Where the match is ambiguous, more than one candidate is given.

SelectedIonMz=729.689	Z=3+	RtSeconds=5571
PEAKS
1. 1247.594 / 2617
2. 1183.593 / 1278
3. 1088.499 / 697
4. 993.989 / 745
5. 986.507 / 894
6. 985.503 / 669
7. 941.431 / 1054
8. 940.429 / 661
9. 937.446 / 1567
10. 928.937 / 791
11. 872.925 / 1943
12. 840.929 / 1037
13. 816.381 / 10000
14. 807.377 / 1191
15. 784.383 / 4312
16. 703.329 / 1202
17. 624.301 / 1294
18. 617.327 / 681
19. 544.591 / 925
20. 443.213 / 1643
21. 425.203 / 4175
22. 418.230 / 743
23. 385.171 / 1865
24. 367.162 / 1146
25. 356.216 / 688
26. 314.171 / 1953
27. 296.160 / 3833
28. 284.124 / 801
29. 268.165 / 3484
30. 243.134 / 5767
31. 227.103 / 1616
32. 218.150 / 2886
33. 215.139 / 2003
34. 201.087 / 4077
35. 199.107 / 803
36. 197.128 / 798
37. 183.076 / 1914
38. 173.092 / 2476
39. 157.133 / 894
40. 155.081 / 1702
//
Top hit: not identified

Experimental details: Biological source: Phormidium sp. OSCR. Sample details: material: cell pellet; treatment: 13C-bicarbonate (2% 13C); setting: stirred photobioreactor, 16:8 h light:dark. Enzyme used for proteolysis: trypsin. Run on Q Exactive, fragmented with HCD.